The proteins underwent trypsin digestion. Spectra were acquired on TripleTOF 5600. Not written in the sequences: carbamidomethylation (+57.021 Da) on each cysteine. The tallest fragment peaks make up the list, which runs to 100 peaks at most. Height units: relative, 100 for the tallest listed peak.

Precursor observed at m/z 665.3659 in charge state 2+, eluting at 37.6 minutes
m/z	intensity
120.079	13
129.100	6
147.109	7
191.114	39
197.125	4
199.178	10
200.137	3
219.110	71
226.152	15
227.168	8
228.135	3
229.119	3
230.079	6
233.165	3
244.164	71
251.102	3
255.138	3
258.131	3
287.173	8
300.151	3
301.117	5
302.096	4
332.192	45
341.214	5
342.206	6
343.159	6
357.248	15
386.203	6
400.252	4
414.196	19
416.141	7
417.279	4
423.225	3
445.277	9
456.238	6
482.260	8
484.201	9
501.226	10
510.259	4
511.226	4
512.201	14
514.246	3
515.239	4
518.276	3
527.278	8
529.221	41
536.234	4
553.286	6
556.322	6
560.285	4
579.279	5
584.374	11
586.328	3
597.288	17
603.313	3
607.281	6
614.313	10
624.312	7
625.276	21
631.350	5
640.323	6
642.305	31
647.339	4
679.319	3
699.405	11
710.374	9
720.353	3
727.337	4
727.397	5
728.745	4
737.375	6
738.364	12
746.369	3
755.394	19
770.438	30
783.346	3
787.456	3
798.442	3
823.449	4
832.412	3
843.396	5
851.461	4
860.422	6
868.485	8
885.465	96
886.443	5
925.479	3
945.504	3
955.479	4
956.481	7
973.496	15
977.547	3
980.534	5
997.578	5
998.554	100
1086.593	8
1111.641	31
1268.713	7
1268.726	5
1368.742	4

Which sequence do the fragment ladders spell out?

The precursor at m/z 665.3659 with charge 2+ has a neutral mass of 1328.717 Da.

y series from the C-terminal end, starting value H2O + H+ (19.018):
y2 244.164: +225.146 = possibly K + P
y3 357.248: +113.084 = L/I
y5 584.374: +227.126 = possibly A + R, or L/I + N, or Q + V
y6 699.405: +115.031 = D
y7 770.438: +71.033 = A
y8 885.465: +115.027 = D
y9 998.554: +113.089 = L/I
y10 1111.641: +113.087 = L/I
MH+ exceeds the last y ion by 218.08, corresponding to possibly A + M(+15.99), or M + S

b ions, from the N-terminus, starting at a proton (1.007):
b2 219.110: +218.103 = possibly A + F
b3 332.192: +113.082 = L/I
b4 445.277: +113.085 = L/I
b(n) 631.350: +186.073 = possibly W, or A + D, or E + G
b(n) 746.369: +115.019 = D
b(n) 860.422: +114.053 = N
b(n) 973.496: +113.074 = L/I
b(n) 1086.593: +113.097 = L/I
Step from the final b ion to the whole peptide (MH+ - H2O): 225.12 = possibly P + Q

Together the steps give (218.103 Da)LLDADNLL(225.146 Da), with each open stretch written as its mass. L is written for L/I.

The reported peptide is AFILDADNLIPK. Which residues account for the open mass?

218.103 Da is AF, whose residues add up to 218.106.
225.146 Da is PK, whose residues add up to 225.148.
Its calculated mass is 1328.734 Da, and the precursor gives 1328.717.

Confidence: very high
What each peak is: 120.079 imm F, 200.137 internal NL-CO, 219.110 b2, 228.135 internal NL, 229.119 internal LD, 244.164 y2, 302.096 internal DAD, 332.192 b3, 341.214 internal NLI, 343.159 internal DNL, 357.248 y3, 414.196 internal ADNL, 416.141 internal DADN, 445.277 b4, 556.322 y10++, 584.374 y5, 631.350 b6, 699.405 y6, 746.369 b7, 770.438 y7, 832.412 a8, 843.396 b8-NH3, 860.422 b8, 885.465 y8, 945.504 a9, 955.479 b9-H2O, 956.481 b9-NH3, 973.496 b9, 980.534 y9-H2O, 998.554 y9, 1086.593 b10, 1111.641 y10